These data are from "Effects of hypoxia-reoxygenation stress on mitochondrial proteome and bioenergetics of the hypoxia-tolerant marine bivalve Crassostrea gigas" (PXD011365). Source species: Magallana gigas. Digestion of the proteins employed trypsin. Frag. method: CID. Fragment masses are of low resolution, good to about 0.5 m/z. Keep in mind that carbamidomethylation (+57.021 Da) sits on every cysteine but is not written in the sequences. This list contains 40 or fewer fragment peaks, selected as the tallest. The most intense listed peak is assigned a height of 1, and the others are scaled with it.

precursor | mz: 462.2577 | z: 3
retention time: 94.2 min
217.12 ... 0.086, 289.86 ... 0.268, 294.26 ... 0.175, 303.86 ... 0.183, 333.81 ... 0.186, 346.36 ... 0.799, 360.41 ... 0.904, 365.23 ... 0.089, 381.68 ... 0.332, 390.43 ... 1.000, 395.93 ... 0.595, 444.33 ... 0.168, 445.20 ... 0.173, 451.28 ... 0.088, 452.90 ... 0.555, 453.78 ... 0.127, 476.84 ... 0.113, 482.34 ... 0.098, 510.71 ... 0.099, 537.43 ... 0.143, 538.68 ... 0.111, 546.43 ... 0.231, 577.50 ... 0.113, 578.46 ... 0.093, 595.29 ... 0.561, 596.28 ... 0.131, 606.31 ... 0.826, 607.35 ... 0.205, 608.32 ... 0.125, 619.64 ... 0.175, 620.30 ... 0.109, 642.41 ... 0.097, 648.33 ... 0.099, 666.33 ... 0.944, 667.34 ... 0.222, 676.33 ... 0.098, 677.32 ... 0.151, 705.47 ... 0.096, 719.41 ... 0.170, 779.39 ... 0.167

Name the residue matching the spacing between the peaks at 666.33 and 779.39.
Measured gap 113.06 versus residue mass 113.08: a match to leucine or isoleucine (L/I).

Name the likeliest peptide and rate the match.
GHGIAGILAETAFK [0.99]

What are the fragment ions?
294.26 y2; 365.23 y3; 595.29 y5; 666.33 y6; 333.81 y6++; 779.39 y7; 390.43 y7++; 606.31 b7; 303.86 b7++; 719.41 b8; 360.41 b8++; 395.93 b9++; 546.43 b12++; 620.30 b13++; 648.33 y6-H2O; 451.28 b10-H2O++; 537.43 b12-H2O++; 510.71 y10++ or b11++; 596.28 y5 isotope; 607.35 b7 isotope; 667.34 y6 isotope

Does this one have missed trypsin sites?
No site was missed.

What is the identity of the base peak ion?
For m/z 390.43, the assignment is y7++: the last 7 residues (LAETAFK), charge 2+.

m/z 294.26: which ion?
The peak at m/z 294.26 belongs to y2, i.e. the last 2 residues (FK), charge 1+.